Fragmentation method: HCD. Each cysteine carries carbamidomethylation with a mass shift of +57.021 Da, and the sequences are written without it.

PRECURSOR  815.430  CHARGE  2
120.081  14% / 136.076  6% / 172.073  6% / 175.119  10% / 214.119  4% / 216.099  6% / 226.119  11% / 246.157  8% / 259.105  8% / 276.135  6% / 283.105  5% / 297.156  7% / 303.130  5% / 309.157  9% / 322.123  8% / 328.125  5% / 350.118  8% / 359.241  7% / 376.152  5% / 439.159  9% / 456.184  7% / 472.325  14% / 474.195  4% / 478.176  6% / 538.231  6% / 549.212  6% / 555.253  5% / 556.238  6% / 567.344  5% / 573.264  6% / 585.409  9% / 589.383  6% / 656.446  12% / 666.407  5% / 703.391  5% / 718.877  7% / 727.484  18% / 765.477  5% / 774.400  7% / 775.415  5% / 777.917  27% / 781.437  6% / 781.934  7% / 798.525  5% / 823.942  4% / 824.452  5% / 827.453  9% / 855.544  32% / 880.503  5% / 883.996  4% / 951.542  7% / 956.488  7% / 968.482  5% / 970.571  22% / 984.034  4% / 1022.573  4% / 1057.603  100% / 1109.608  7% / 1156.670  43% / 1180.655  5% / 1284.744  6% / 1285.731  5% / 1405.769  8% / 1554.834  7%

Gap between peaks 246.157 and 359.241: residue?
The interval measures 113.084 and matches leucine or isoleucine (L/I), residue mass 113.084.

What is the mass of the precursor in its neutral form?
1628.845 Da, which is the difference m/z − 1.00728 multiplied by 2.

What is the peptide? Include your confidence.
{"GNSSQVSDGAAAILLAR": 0.99}

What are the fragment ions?
172.073: b2
175.119: y1
214.119: internal AAA
216.099: internal SQ
246.157: y2
259.105: b3
303.130: internal SSQ
328.125: b4-H2O
359.241: y3
456.184: b5-H2O
472.325: y4
474.195: b5
555.253: b6-H2O
556.238: b6-NH3
573.264: b6
585.409: y5
656.446: y6
727.484: y7
777.917: y16-H2O²⁺
798.525: y8
855.544: y9
970.571: y10
1057.603: y11
1156.670: y12
1554.834: y16-H2O

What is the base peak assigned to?
You are looking at y11 at m/z 1057.603, which corresponds to the last 11 residues (SDGAAAILLAR), charge 1+.

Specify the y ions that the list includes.
y1, y2, y3, y4, y5, y6, y7, y8, y9, y10, y11 and y12.

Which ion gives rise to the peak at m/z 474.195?
That's b5 at m/z 474.195, in other words the first 5 residues (GNSSQ), charge 1+.